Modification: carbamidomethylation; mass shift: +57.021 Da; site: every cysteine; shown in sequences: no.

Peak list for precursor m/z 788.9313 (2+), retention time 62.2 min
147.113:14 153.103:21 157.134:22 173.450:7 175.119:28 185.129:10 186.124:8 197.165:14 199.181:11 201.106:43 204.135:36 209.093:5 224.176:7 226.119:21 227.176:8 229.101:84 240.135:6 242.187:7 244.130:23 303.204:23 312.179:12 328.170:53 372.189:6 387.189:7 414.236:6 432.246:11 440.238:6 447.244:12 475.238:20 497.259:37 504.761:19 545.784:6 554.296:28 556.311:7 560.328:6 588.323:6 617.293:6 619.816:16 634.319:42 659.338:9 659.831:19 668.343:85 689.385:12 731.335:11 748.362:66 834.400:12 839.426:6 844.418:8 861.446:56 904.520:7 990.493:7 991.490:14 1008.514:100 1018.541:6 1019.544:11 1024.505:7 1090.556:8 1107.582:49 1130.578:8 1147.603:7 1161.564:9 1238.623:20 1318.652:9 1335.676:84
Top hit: KIPMVFLNHGQHR, high, 99%
Formula: C71H113N23O16S
Calculated monoisotopic mass: 1575.8456 Da
Intensity explained: 71%
Bonds covered: 11 of 12
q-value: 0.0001
Species: Fusobacterium nucleatum
Precursor neutral mass: 1575.848 Da
Fragment assignments: 175.119 (y1), 312.179 (y2), 440.238 (y3), 497.259 (y4), 634.319 (y5), 748.362 (y6), 861.446 (y7), 1008.514 (y8), 504.761 (y8++), 1107.582 (y9), 554.296 (y9++), 1238.623 (y10), 619.816 (y10++), 1335.676 (y11), 668.343 (y11++), 242.187 (b2), 617.293 (y5-NH3), 731.335 (y6-NH3), 844.418 (y7-NH3), 991.490 (y8-NH3), 1090.556 (y9-NH3), 545.784 (y9-NH3++), 1318.652 (y11-NH3), 659.831 (y11-NH3++), 224.176 (b2-H2O), 201.106 (internal PM-CO), 229.101 (internal PM), 328.170 (internal PMV), 475.238 (internal PMVF), 588.323 (internal PMVFL)
Probably mixed in: AIDKQDTIGSIEVGK [z=2] - 147.113 (y1), 185.129 (b2), 204.135 (y2), 303.204 (y3), 432.246 (y4), 556.311 (b5), 689.385 (y7), 1018.541 (y10)

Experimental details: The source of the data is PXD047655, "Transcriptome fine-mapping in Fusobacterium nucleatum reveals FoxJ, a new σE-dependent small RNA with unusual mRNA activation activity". Source species: Fusobacterium nucleatum subsp. nucleatum ATCC 23726. The digestion used trypsin. Acquisition: HCD on Orbitrap Fusion.